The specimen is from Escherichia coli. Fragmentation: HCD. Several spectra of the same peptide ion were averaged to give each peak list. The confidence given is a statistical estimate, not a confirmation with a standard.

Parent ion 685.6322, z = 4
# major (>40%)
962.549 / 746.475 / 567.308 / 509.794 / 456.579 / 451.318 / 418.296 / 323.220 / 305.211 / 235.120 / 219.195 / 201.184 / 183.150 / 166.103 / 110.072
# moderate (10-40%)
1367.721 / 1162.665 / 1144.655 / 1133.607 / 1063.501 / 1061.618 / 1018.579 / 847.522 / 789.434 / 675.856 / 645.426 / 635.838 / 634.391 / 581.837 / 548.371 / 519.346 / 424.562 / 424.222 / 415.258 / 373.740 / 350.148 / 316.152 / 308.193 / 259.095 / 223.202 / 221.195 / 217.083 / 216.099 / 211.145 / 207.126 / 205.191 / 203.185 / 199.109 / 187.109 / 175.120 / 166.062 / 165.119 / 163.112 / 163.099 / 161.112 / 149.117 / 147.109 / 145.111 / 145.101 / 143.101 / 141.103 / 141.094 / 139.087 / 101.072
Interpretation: [iTRAQ8plex]-ITNITDVTPIPHN[Deamidated]GC[Carbamidomethyl]RPPK[iTRAQ8plex] (0.99)
Calculated monoisotopic mass: 2738.4999 Da
Explained intensity: 59%
Cleavages seen: 14 of 18
Protein match: Small ribosomal subunit protein uS11 (rpsK, P0A7R9)
Protein's organism: Escherichia coli
Residues the ladder does not order: N3-I4, P9-I10, G14-R16
Explained peaks:
ion	m/z
immonium H	110.072
int PI-CO	183.150
int TP	199.109
int PH-CO	207.126
int PI	211.145
int TN	216.099
int TD	217.083
int PH	235.120
cleaved tag	305.211
int PIP	308.193
int TDV	316.152
y3++	323.220
int PHN[Deamidated]	350.148
b1+	418.296
y1+	451.318
y9+++	456.579
y6++	509.794
b2+	519.346
y2+	548.371
y7++	567.308
y8++	635.838
y3+	645.426
y9-NH3++	675.856
b4+	746.475
y11++	789.434
b5+	847.522
b6+	962.549
y6+	1018.579
b7+	1061.618
y7+	1133.607
b8-H2O+	1144.655
b8+	1162.665
y9+	1367.721